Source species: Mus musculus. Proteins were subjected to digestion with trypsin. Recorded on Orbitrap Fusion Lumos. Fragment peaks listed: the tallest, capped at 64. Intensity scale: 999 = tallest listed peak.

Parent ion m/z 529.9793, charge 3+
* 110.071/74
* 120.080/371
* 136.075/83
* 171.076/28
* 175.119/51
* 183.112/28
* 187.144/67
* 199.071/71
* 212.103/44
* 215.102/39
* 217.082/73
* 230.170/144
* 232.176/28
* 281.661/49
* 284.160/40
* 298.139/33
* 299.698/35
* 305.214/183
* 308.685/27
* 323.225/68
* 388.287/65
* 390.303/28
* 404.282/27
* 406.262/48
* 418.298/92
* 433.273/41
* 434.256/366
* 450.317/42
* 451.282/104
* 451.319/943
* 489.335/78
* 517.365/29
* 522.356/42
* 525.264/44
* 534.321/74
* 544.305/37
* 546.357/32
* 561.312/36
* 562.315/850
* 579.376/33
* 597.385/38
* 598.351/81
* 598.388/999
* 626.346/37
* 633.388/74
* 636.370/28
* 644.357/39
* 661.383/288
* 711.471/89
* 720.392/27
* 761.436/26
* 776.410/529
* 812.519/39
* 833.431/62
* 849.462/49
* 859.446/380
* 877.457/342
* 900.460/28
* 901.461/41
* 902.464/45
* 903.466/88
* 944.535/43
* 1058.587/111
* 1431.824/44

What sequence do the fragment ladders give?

The precursor at m/z 529.9793 with charge 3+ has a neutral mass of 1586.916 Da.

Here is the y series, read from the C-terminus and starting from water plus a proton (19.018):
y1 451.319: +432.301 = K(+304.21)
y2 598.388: +147.069 = F
y3 711.471: +113.083 = L/I
y4 812.519: +101.048 = T
Last y ion to MH+: 775.40 = unidentified residues

b series | from N-terminus | start H+ (1.007):
b1 434.256: +433.249 = E with the terminal +304.21
b2 562.315: +128.059 = Q
b3 661.383: +99.068 = V
b4 776.410: +115.027 = D
b5 877.457: +101.047 = T
MH+ - H2O - last b ion: 692.46 = unidentified residues

Result: [TMTpro]-EQVDTLFK[TMTpro], 1586.917 Da (calculated). The mass differences alone cannot distinguish L from I.

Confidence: high
Annotated peaks:
- y1, 451.319
- y2, 598.388
- y2²⁺, 299.698
- y3, 711.471
- y4, 812.519
- b1, 434.256
- b2, 562.315
- b3, 661.383
- b4, 776.410
- b5, 877.457
- b2-H2O, 544.305
- b3-NH3, 644.357
- b5-H2O, 859.446
- a1, 406.262
- a2, 534.321
- a3, 633.388
- a5, 849.462
- int(DT-H2O), 199.071
- int(VD), 215.102
- int(DT), 217.082
- F immonium, 120.080
- whole tag, 305.214